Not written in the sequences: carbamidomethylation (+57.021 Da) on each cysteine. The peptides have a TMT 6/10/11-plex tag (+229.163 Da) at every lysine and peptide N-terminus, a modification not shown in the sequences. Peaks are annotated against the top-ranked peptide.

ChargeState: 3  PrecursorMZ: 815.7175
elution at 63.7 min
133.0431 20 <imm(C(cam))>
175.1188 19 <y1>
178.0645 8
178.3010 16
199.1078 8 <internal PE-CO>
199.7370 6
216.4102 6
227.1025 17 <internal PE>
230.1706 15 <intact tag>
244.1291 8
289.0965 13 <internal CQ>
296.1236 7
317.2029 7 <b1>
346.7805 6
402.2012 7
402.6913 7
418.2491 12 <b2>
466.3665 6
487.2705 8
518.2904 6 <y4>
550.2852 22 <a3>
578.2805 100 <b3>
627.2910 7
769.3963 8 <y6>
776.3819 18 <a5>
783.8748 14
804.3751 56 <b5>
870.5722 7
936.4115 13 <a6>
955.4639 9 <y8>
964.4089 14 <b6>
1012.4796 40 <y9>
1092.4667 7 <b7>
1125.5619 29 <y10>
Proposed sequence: STCPECQEVIGGENHTLER (secure, 99%)
PTMs: only the fixed ones; Formula: C96[13C]4H162N29[15N]O37S2; Precursor error: +1.8 ppm; Intensity explained: 80%; Bonds covered: 12 of 18; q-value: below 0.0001; Protein: NFX1-type zinc finger-containing protein 1 (Znfx1, Q8R151); Neutral mass: 2444.131 Da; Residues the ladder does not order: P4-E5, E8-V9, G12-E13, N14-H15, T16-E18

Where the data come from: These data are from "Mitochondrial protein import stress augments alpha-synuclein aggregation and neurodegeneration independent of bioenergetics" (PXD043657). Organism: Mus musculus. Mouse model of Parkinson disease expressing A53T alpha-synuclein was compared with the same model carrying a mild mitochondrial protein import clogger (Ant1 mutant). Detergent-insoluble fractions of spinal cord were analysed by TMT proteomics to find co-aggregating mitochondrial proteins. Conditions of this sample: material: spinal cord, Triton X-100 insoluble fraction; extract: 0.5% Triton X-100 insoluble fraction. Protein digestion was performed with trypsin. The data come from Orbitrap Fusion Lumos.